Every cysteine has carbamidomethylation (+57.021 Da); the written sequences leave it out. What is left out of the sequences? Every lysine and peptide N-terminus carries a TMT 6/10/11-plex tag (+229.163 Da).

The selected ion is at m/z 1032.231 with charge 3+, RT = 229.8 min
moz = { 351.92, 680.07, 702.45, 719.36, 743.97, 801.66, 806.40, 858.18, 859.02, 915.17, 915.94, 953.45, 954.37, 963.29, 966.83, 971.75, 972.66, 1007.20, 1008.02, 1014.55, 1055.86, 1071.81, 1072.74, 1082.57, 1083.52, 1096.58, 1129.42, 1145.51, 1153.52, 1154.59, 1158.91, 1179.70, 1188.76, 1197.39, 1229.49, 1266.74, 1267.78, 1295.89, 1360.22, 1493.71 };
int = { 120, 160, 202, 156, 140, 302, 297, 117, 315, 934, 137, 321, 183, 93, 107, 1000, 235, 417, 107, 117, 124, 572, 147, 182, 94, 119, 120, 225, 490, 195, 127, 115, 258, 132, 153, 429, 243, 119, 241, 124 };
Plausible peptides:
- KDPEGLFLQDNIIAEFSVDEK 99%
Explained intensity: 80%
Backbone bonds with an ion: 13 of 20
Taxon: Rattus norvegicus
Order not fixed by the main ion series: K1-D2, P3-G5, L6-L8, N11-I12, V18-D19
Peak assignments: 351.92: b2 2+, 680.07: b8 2+, 702.45: b2, 719.36: y4, 743.97: b9 2+, 801.66: b10 2+, 806.40: y5, 915.17: b12 2+, 953.45: y6, 954.37: y6 13C, 971.75: b13 2+, 1007.20: b14 2+, 1055.86: y16 2+, 1071.81: b15 2+, 1082.57: y7, 1083.52: y7 13C, 1145.51: b16 2+, 1153.52: y8, 1154.59: y8 13C, 1179.70: b17-H2O 2+, 1188.76: b17 2+, 1197.39: y19 2+, 1266.74: y9, 1267.78: y9 13C, 1295.89: b19 2+, 1360.22: b20 2+, 1493.71: y11

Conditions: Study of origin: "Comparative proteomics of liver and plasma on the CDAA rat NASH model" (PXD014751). Sample from Rattus norvegicus. The sample: strain: Han Wistar (RjHan:WI); time: 12 weeks on diet; diet: CDAA and CSAA animals mixed in one TMT plex. Peptides were generated by digestion with trypsin. Fragmentation by CID; spectra measured on Orbitrap Fusion Lumos. Fragment m/z values are accurate only to about 0.5.